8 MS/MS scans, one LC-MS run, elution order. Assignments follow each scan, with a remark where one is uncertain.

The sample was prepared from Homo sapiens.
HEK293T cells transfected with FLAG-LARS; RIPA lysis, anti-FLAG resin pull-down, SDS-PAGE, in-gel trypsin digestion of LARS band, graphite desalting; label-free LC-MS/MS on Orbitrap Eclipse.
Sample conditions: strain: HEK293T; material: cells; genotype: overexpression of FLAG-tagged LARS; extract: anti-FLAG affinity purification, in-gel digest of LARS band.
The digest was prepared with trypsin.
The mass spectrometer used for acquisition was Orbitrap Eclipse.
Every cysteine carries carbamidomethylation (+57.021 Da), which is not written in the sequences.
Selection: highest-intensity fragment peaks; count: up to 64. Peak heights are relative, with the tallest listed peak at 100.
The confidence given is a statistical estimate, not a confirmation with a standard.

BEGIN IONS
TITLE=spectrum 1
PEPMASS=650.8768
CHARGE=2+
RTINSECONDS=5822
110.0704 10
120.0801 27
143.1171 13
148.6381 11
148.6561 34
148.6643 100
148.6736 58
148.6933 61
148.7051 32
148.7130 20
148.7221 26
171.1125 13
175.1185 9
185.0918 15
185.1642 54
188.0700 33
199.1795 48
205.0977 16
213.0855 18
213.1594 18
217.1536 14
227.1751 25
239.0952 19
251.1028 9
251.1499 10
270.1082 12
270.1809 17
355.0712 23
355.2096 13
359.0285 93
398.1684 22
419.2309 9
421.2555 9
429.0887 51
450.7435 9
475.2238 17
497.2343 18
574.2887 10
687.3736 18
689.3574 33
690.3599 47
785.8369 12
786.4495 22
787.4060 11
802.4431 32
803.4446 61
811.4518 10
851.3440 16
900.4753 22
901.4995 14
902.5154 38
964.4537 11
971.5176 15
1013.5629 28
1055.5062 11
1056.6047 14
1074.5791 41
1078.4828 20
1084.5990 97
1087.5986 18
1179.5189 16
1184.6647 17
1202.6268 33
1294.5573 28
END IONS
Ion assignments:
y_2+	217.15
y_10+	1074.58
b_2+	227.18
b_8+	900.48
b_8++	450.74
b_9+	1013.56
b_10+	1084.60
y_3-H2O+	270.18
a_2+	199.18
a_10+	1056.60
Potential peptides:
#1 IISSDRDLLAVV - 70%
Observed mass: 1299.739 Da

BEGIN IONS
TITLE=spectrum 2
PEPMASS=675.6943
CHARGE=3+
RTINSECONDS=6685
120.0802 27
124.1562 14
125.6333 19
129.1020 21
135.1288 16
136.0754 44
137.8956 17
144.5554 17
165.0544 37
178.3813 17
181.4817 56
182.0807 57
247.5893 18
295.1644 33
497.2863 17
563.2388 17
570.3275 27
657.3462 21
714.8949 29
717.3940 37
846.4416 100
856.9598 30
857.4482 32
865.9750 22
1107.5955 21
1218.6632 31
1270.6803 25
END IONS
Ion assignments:
y_1+	182.08
y_2+	295.16
b_5+	570.33
b_6+	717.39
b_7+	846.44
b_10+	1218.66
b_12++	714.89
b_15++	865.98
b_15-H2O++	856.96
b_15-NH3++	857.45
immonium F	120.08
immonium Y	136.08
Potential peptides:
#1 KVNIDFEPFKPINTSLY - 90%
Calculated mass: 2024.0619 Da
Protein match: Eukaryotic peptide chain release factor subunit 1 (ETF1, P62495)
Protein's organism: Homo sapiens
Observed mass: 2024.061 Da

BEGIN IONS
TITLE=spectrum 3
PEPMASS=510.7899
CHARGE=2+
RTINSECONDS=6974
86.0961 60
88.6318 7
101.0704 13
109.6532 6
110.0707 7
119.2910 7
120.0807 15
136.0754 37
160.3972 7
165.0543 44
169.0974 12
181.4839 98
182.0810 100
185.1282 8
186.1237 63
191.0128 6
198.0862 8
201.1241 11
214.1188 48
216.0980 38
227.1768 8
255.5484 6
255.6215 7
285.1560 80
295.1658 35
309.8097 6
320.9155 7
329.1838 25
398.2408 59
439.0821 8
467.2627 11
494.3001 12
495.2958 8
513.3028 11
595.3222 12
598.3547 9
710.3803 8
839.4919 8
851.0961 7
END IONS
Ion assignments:
y_1+	182.08
y_2+	295.17
b_2+	214.12
b_3+	285.16
b_4+	398.24
b_6+	598.35
b_8+	839.49
b_5-NH3+	494.30
a_2+	186.12
AL internal	185.13
SQ-H2O internal	198.09
LS internal	201.12
SQ internal	216.10
LL internal	227.18
LSQ internal	329.18
immonium L/I	86.10
immonium Q	101.07
immonium Y	136.08
Potential peptides:
#1 NVALLSQLY - 99%
Calculated mass: 1019.5651 Da
Protein match: ELAV-like protein 1 (ELAVL1, Q15717)
Protein's organism: Homo sapiens
Observed mass: 1019.565 Da

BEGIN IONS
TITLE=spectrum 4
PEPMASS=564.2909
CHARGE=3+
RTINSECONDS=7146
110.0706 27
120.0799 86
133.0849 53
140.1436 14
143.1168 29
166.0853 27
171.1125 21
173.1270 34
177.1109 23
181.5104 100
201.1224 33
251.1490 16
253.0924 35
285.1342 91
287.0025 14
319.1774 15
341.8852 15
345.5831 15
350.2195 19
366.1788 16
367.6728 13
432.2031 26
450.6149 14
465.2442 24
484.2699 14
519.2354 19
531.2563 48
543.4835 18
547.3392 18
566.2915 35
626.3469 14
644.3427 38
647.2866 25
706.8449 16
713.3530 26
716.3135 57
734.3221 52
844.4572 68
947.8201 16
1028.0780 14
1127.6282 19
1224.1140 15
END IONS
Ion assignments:
y_4+	531.26
y_5+	644.34
y_7+	844.46
b_2+	285.13
b_3+	432.20
b_4+	519.24
b_5+	647.29
b_6+	734.32
b_6++	367.67
b_12++	706.84
b_6-H2O+	716.31
SL-CO internal	173.13
SL internal	201.12
IH internal	251.15
HD internal	253.09
VIH internal	350.22
IHD internal	366.18
VIHD internal	465.24
immonium H	110.07
immonium F	120.08
Potential peptides:
#1 FHFSQSLTVIHDFL - 99%
Calculated mass: 1689.8515 Da
Protein match: FAS-associated factor 2 (FAF2, Q96CS3)
Protein's organism: Homo sapiens
Observed mass: 1689.851 Da

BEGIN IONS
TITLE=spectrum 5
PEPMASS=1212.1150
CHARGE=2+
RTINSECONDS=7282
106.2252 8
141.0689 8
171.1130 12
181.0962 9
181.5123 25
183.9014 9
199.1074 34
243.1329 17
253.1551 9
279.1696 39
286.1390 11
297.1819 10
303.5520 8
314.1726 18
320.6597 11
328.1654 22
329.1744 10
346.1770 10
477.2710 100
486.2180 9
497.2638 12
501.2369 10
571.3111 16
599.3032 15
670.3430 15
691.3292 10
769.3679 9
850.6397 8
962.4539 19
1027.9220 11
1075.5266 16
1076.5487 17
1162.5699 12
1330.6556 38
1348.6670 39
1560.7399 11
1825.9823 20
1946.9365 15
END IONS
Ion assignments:
y_2+	279.17
y_4+	477.27
b_2+	243.13
b_3+	314.17
b_6+	599.30
b_14+	1560.74
b_18+	1946.94
a_6+	571.31
EGV internal	286.14
PTF-H2O internal	328.17
PTF internal	346.18
PEVSEK internal	670.34
Potential peptides:
#1 LEAEGVPEVSEKYEISSVPTFL - 90%
Calculated mass: 2422.2155 Da
Protein match: Glutaredoxin-3 (GLRX3, O76003)
Protein's organism: Homo sapiens
Observed mass: 2422.215 Da

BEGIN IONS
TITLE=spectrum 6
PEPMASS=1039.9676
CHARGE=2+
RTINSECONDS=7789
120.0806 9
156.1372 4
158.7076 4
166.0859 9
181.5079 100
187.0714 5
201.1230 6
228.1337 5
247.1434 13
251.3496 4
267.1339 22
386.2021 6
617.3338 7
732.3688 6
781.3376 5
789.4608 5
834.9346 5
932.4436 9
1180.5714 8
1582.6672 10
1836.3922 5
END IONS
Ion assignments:
y_1+	166.09
y_2+	267.13
b_2+	247.14
b_6+	617.33
b_7+	732.37
b_9+	932.44
b_11+	1180.57
b_15+	1582.67
immonium F	120.08
Potential peptides:
#1 VFIEGADAETFSEGEMVTF - 90%
Calculated mass: 2077.9190 Da
Protein match: Bifunctional glutamate/proline--tRNA ligase (EPRS1, P07814)
Protein's organism: Homo sapiens
Observed mass: 2077.921 Da

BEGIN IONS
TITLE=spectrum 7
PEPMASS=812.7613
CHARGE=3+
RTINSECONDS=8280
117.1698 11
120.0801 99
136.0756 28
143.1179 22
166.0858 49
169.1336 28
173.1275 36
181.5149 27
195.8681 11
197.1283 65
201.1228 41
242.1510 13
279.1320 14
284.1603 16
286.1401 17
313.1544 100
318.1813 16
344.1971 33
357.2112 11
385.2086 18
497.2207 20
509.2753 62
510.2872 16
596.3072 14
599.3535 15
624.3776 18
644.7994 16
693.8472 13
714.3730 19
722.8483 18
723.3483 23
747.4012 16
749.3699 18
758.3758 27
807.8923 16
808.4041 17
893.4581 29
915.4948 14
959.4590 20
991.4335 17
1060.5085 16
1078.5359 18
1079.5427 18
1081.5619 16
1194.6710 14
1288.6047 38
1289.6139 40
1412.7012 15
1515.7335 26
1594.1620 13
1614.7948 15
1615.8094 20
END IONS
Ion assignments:
y_1+	166.09
y_2+	313.15
y_4+	509.28
b_2+	201.12
b_9+	991.43
b_13++	722.85
b_14+	1515.73
b_14++	758.38
b_15+	1614.79
b_14-H2O++	749.37
a_2+	173.13
VP-CO internal	169.13
VP internal	197.13
DAV internal	286.14
PVF internal	344.20
IKD internal	357.21
immonium F	120.08
b_13++ M+1	723.35
b_15+ M+1	1615.81
Potential peptides:
#1 SLAEDFAEQPIKDAVITVPVFF - 90%
Calculated mass: 2435.2624 Da
Protein match: Hypoxia up-regulated protein 1 (HYOU1, Q9Y4L1)
Protein's organism: Homo sapiens
Observed mass: 2435.262 Da

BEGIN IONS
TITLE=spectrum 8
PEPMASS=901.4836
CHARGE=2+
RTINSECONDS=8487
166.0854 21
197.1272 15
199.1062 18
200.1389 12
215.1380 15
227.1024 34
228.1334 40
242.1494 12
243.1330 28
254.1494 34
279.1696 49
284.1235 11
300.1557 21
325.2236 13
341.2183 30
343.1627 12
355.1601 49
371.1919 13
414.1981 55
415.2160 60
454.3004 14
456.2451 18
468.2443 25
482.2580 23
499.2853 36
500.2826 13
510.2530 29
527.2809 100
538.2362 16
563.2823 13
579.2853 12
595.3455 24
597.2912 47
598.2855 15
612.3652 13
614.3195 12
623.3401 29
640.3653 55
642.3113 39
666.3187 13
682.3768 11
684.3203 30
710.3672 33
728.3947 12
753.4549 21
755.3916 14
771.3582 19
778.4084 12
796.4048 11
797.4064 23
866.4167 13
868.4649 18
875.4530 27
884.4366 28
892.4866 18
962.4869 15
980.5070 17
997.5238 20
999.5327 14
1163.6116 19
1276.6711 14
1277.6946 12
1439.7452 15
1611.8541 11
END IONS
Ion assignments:
y_1+	166.09
y_2+	279.17
y_6+	778.41
y_7+	875.45
y_8+	962.49
b_3+	300.16
b_4+	414.20
b_5+	527.28
b_6+	640.37
b_7+	753.45
b_5-NH3+	510.25
b_6-NH3+	623.34
a_5+	499.29
p-H2O++	892.49
LNI internal	341.22
DLN internal	343.16
PEQ internal	355.16
EQL internal	371.19
LNII internal	454.30
DLNI internal	456.25
PEQL internal	468.24
PEQLE internal	597.29
PEQLEL internal	710.37
Potential peptides:
#1 ADLNIILSSPEQLELF - 99%
Calculated mass: 1800.9509 Da
Protein match: Myb-binding protein 1A (MYBBP1A, Q9BQG0)
Protein's organism: Homo sapiens
Observed mass: 1800.953 Da